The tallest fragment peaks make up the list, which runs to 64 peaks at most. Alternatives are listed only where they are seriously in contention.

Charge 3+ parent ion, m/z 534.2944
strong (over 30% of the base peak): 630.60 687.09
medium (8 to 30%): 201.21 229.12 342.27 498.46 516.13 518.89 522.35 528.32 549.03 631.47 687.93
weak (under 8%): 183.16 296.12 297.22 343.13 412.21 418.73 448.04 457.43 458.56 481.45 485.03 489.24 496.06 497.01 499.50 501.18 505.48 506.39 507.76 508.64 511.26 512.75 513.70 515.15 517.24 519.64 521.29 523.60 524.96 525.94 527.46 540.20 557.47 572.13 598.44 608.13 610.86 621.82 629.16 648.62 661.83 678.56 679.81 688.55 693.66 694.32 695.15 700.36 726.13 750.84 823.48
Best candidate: DLIYTTALLHDIGR [0.99]
Molecular formula: C72H117N19O22 | Calculated mass: 1599.8621 Da | Precursor mass error: -0.4 ppm | Backbone bonds with an ion: 5 of 13 | Neutral mass: 1599.861 Da | Order taken from the database: D1-L2, T6-A7, L8-R14
Peaks accounted for: a2+ (201.21), b2+ (229.12), b3+ (342.27), y7++ (412.21), y9++ (498.46), precursor-H2O+++ (528.32), y10++ (549.03), y11++ (630.60), y12++ (687.09)

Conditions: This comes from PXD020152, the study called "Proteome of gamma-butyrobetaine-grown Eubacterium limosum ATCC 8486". Source organism: Eubacterium limosum. Experimental condition: strain: ATCC 8486; genome: CP019962.1; material: cells; treatment: gamma-butyrobetaine as growth substrate; dose: 50 mM; medium: defined anaerobic low salt medium. enzyme=trypsin. Recorded on Orbitrap Fusion. Fragment m/z values are accurate only to about 0.5.